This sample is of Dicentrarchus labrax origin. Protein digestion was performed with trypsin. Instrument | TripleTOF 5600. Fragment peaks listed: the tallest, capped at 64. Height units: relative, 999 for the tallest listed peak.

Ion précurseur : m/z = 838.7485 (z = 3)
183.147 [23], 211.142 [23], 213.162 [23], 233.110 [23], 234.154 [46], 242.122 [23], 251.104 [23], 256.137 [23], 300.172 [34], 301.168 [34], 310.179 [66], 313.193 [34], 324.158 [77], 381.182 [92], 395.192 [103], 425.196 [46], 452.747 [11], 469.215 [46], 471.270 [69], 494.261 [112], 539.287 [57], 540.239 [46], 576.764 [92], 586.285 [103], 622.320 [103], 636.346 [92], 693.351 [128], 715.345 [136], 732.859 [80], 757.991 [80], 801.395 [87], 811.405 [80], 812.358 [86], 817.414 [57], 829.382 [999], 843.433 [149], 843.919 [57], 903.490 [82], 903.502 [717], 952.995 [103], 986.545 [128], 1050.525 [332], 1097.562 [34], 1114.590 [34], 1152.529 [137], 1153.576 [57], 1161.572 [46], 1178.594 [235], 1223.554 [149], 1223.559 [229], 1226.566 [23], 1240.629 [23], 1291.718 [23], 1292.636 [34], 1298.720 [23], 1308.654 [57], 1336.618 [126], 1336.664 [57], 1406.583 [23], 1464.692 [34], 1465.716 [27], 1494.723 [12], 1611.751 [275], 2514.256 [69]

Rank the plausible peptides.
RGSVADENPPEALQM(+15.99)PLAQLM(+15.99)SK, probability 99%

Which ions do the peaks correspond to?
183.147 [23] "unknown", 211.142 [23] "internal-PL", 213.162 [23] "unknown", 233.110 [23] "unknown", 234.154 [46] "unknown", 242.122 [23] "unknown", 251.104 [23] "unknown", 256.137 [23] "unknown", 300.172 [34] "unknown", 301.168 [34] "b_3", 310.179 [66] "unknown", 313.193 [34] "unknown", 324.158 [77] "internal-PPE", 381.182 [92] "y_3", 395.192 [103] "internal-PPEA", 425.196 [46] "unknown", 452.747 [11] "unknown", 469.215 [46] "unknown", 471.270 [69] "b_5", 494.261 [112] "y_4", 539.287 [57] "internal-PEALQ", 540.239 [46] "unknown", 576.764 [92] "b_11 2+", 586.285 [103] "b_6", 622.320 [103] "y_5", 636.346 [92] "unknown", 693.351 [128] "y_6", 715.345 [136] "b_7", 732.859 [80] "b_14 2+", 757.991 [80] "unknown", 801.395 [87] "unknown", 811.405 [80] "unknown", 812.358 [86] "b_8-NH3", 817.414 [57] "parent-CH4SO 3+", 829.382 [999] "b_8", 843.433 [149] "y_15 2+", 843.919 [57] "unknown", 903.490 [82] "unknown", 903.502 [717] "y_8", 952.995 [103] "unknown", 986.545 [128] "unknown", 1050.525 [332] "y_9", 1097.562 [34] "unknown", 1114.590 [34] "y_10-CH4SO", 1152.529 [137] "b_11", 1153.576 [57] "unknown", 1161.572 [46] "y_10-NH3", 1178.594 [235] "y_10", 1223.554 [149] "unknown", 1223.559 [229] "b_12", 1226.566 [23] "unknown", 1240.629 [23] "unknown", 1291.718 [23] "unknown", 1292.636 [34] "unknown", 1298.720 [23] "y_12-CH4SO", 1308.654 [57] "a_13", 1336.618 [126] "unknown", 1336.664 [57] "b_13", 1406.583 [23] "unknown", 1464.692 [34] "b_14", 1465.716 [27] "unknown", 1494.723 [12] "unknown", 1611.751 [275] "b_15", 2514.256 [69] "unknown"

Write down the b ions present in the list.
b3, b5, b6, b7, b8, b11, b12, b13, b14 and b15.

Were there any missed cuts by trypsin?
Yes, 1; the enzyme did not cut after R1.

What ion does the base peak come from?
The signal at m/z 829.382 is annotated b_8: the first 8 residues (RGSVADEN), charge 1+.

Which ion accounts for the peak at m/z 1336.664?
That's b_13 at m/z 1336.664, in other words the first 13 residues (RGSVADENPPEAL), charge 1+.